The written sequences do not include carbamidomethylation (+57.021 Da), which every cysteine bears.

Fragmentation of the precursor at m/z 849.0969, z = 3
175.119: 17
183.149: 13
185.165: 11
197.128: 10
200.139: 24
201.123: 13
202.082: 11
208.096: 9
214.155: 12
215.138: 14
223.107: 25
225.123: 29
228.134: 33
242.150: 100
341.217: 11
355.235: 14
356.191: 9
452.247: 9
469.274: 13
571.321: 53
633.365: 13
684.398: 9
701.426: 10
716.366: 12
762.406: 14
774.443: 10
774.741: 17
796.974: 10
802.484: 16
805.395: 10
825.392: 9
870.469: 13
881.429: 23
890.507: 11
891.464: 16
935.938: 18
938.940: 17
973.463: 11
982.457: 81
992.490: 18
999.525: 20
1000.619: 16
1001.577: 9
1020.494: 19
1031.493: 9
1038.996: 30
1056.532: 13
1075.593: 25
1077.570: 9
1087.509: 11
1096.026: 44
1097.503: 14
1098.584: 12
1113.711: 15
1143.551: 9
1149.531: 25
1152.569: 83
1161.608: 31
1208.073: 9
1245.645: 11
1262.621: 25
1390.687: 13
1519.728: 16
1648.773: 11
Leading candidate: LQLNISDLEEQLEEEETTRQK
Confidence: 0.99
PTMs: none
Chemical formula: C106H177N29O43
Intensity explained: 59%
Residues whose order the peaks leave open: L1-Q2, T17-K21
Ion assignments: 633.365 y5; 762.406 y6 +E; 891.464 y7 +E; 1020.494 y8 +E; 1149.531 y9 +E; 1262.621 y10 +L; 1390.687 y11 +Q; 1519.728 y12 +E; 1648.773 y13 +E; 881.429 y14^2 +L; 938.940 y15^2 +D; 982.457 y16^2 +S; 1038.996 y17^2 +I; 1096.026 y18^2 +N; 1152.569 y19^2 +L; 242.150 b2 +LQ; 355.235 b3 +L; 469.274 b4 +N; 973.463 y16-H2O^2; 1087.509 y18-NH3^2; 1143.551 y19-H2O^2; 1208.073 y20-NH3^2; 225.123 b2-NH3; 452.247 b4-NH3; 214.155 a2; 200.139 internal LN-CO; 201.123 internal IS; 228.134 internal LN; 341.217 internal LNI; 356.191 internal QLN

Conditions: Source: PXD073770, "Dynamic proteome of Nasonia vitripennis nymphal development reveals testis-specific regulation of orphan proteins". Source organism: Nasonia vitripennis. Proteins were proteolysed with trypsin. Measured on Q Exactive HF.